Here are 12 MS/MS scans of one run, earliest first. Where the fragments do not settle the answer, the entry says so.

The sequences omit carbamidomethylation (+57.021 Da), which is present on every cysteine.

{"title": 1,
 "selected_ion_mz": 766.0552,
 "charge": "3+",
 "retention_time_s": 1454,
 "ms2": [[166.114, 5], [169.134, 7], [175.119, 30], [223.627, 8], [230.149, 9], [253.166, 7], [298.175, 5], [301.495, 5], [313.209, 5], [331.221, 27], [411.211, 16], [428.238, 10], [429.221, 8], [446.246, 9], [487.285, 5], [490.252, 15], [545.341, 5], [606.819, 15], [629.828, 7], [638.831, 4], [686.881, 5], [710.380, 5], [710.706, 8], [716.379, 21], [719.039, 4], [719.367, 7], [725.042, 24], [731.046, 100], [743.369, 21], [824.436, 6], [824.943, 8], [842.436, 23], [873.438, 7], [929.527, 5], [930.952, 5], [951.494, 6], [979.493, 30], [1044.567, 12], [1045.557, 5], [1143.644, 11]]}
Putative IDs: unidentified

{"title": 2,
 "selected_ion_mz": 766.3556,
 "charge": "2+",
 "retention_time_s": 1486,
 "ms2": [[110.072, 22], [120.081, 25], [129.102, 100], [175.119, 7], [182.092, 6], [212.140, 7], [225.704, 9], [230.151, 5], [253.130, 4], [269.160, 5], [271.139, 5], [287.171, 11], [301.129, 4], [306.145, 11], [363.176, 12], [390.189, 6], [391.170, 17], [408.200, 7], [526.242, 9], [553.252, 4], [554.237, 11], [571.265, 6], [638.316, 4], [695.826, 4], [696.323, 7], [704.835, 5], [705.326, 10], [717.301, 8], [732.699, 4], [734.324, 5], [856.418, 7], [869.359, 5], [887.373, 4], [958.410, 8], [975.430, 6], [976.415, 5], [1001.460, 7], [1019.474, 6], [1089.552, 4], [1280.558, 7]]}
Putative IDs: unidentified

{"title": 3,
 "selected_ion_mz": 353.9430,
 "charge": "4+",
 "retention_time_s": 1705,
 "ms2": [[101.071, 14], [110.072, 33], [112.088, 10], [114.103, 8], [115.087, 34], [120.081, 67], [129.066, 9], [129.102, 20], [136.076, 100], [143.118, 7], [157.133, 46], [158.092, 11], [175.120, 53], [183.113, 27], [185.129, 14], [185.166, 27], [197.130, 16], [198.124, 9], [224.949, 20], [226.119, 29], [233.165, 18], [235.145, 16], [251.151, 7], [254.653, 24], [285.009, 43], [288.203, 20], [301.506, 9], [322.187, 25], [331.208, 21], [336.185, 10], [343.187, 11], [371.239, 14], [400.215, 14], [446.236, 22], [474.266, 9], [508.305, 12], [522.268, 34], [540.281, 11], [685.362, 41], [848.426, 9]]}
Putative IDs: none found

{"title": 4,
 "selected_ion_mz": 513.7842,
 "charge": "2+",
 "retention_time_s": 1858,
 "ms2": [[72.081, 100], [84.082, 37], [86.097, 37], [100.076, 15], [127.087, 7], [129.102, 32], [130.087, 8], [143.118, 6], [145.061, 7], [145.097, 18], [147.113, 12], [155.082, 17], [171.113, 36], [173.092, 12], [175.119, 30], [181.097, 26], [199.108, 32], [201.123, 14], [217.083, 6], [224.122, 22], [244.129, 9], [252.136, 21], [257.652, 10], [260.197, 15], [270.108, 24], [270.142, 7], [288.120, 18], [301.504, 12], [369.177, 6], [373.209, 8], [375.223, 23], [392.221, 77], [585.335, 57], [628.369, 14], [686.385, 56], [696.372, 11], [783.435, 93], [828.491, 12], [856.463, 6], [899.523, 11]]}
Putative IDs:
1. SGVPTAPLER (prob. 85%)
2. something else (prob. 15%)
Marked peaks: 72.081: imm V | 86.097: imm L/I | 145.061: b2+ | 145.097: int. TA-CO | 155.082: int. TA-H2O | 171.113: int. PT-CO | 173.092: int. TA | 175.119: y1+ | 181.097: int. PT-H2O | 199.108: int. PT | 244.129: b3+ | 392.221: y7++ | 585.335: y5+ | 686.385: y6+ | 783.435: y7+

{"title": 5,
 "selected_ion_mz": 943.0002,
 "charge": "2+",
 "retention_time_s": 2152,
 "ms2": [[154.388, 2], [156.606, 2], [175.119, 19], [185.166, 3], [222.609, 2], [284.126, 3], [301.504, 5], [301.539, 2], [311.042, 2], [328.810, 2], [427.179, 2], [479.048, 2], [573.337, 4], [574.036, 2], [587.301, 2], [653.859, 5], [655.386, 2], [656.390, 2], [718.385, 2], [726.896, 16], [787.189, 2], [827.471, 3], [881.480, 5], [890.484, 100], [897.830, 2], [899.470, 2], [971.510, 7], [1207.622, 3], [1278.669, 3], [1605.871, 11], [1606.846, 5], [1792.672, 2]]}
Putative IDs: unassigned

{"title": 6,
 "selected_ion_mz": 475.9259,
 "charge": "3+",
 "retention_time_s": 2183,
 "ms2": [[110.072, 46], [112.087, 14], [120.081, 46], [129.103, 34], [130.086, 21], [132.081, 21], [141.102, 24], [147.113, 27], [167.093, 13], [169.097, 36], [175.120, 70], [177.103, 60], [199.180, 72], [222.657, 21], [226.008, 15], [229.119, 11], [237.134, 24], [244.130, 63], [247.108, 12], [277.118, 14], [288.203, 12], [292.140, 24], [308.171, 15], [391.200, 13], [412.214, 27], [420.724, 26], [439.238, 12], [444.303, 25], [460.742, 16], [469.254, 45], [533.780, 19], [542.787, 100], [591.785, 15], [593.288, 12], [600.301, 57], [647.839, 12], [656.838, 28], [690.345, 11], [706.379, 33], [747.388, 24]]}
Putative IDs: no confident match

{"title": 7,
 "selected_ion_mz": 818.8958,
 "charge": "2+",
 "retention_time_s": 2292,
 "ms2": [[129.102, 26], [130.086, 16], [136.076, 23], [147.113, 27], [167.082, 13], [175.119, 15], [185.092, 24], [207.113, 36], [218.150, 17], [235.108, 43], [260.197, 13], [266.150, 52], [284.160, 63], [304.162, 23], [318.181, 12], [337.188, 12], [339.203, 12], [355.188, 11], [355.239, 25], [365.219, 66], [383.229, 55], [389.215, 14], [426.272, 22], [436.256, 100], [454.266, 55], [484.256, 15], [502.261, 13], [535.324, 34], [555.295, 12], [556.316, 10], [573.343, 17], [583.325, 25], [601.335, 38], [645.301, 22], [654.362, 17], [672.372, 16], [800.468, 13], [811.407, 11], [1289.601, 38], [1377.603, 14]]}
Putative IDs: unassigned

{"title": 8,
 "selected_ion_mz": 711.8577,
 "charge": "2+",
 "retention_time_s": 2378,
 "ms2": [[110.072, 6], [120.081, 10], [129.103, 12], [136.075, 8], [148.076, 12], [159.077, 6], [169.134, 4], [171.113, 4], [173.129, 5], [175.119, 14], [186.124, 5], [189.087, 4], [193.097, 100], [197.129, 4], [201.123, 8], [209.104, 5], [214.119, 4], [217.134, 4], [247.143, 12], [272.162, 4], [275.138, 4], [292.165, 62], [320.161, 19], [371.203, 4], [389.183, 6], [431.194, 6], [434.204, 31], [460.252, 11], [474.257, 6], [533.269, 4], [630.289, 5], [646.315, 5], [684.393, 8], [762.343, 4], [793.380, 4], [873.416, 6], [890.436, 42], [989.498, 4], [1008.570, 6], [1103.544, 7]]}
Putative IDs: none found

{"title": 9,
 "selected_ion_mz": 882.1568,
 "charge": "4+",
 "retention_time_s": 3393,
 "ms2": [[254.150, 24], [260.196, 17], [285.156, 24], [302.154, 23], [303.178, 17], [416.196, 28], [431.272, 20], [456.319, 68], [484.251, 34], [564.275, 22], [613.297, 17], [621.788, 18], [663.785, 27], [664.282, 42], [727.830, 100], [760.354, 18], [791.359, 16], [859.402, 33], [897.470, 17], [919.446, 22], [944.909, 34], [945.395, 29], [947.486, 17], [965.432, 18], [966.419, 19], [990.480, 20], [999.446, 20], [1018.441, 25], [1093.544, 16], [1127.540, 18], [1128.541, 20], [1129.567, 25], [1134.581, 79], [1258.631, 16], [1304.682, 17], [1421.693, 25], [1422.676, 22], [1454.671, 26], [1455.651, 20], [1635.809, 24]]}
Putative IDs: no reliable match

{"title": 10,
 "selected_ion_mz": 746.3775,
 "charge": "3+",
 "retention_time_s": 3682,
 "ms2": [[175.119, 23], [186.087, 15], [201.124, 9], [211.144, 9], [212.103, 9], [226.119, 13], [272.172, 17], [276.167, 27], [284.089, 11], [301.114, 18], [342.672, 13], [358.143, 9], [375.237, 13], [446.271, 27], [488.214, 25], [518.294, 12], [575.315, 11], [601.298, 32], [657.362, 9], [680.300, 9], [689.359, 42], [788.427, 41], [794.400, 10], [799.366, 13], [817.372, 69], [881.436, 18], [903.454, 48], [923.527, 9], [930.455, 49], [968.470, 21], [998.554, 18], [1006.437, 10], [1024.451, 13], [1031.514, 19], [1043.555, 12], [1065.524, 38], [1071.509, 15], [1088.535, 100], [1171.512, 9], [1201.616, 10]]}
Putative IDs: unassigned

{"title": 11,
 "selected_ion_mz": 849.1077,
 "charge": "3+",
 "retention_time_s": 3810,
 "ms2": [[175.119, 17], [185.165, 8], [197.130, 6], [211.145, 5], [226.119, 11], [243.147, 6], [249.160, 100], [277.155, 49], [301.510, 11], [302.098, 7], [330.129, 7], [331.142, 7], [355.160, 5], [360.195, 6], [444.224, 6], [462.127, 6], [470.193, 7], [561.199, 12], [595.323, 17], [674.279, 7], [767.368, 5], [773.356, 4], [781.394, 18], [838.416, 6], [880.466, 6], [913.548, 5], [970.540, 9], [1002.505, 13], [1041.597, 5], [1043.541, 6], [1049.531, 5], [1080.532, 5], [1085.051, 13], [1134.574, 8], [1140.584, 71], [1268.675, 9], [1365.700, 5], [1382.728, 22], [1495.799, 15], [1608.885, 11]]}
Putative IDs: unassigned
A peptide near this m/z would explain some peaks: YLVNDACVLLNKPYVWGSIYR/3 at m/z 848.45, with 175.119: y1+ | 277.155: b2+ | 595.323: y5+ | 781.394: y6+ | 880.466: y7+ | 1140.584: y9+ | 1268.675: y10+ | 1382.728: y11+ | 1495.799: y12+ | 1608.885: y13+

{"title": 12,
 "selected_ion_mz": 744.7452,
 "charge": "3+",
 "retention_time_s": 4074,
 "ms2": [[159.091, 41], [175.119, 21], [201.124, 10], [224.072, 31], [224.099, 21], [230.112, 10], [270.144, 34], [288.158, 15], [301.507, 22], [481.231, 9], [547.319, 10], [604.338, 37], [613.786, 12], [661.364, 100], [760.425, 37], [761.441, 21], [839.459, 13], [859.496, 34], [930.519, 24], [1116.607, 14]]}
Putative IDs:
1. SSLASAALTAAATWAVVGGTTLGR (prob. 90%)
Marked peaks: 159.091: imm W | 175.119: y1+ | 201.124: int. SL | 230.112: int. ASA | 270.144: b3-H2O+ | 288.158: b3+ | 547.319: y5+ | 604.338: y6+ | 661.364: y7+ | 760.425: y8+ | 859.496: y9+ | 930.519: y10+ | 1116.607: b13+

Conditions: organism=Streptomyces peucetius subsp. caesius. Digestion enzyme: trypsin. The instrument in this experiment was Q Exactive HF; ions were fragmented by HCD.